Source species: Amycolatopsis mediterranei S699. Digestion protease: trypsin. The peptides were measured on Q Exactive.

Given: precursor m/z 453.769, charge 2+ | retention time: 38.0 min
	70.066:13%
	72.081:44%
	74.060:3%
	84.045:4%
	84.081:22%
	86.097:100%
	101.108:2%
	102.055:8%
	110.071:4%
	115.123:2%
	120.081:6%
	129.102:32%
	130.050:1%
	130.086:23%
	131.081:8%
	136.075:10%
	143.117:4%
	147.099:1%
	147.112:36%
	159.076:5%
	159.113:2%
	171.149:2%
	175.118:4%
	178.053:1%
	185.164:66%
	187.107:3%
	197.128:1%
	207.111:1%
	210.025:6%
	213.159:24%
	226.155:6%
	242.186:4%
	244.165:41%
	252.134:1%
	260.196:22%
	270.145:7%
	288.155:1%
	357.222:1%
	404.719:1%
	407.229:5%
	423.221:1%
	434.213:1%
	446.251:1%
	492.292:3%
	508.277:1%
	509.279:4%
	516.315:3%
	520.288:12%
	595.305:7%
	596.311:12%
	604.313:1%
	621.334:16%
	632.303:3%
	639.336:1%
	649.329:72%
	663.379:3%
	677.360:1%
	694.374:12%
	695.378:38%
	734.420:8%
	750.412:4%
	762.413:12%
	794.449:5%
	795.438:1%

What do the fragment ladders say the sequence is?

Neutral mass 905.523 Da (precursor m/z 453.769, 2+).

Reading from the C-terminal end, the y series starts at water plus a proton (19.018):
y1 147.112: +128.094 = K
y2 244.165: +97.053 = P
y3 407.229: +163.064 = Y
y4 508.277: +101.048 = T
y5 595.305: +87.028 = S
y6 694.374: +99.069 = V
Taking the last y ion from MH+ leaves 212.16 = a gap (could be L/I + V, in either order)

Partial sequence: (212.16 Da)VSTYPK.

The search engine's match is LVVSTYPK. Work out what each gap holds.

212.16 = LV (calculated 212.152)
Its calculated mass is 905.522 Da, and the precursor gives 905.523.

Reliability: 99%
Identified fragments: 147.112 is y1 | 244.165 is y2 | 407.229 is y3 | 508.277 is y4 | 595.305 is y5 | 694.374 is y6 | 213.159 is b2 | 129.102 is y1-H2O | 130.086 is y1-NH3 | 226.155 is y2-H2O | 185.164 is a2 | 159.113 is int. VS-CO | 187.107 is int. VS | 270.145 is int. VST-H2O | 288.155 is int. VST | 70.066 is immonium P | 72.081 is immonium V | 74.060 is immonium T | 84.081 is immonium K-NH3 | 86.097 is immonium L/I | 101.108 is immonium K | 136.075 is immonium Y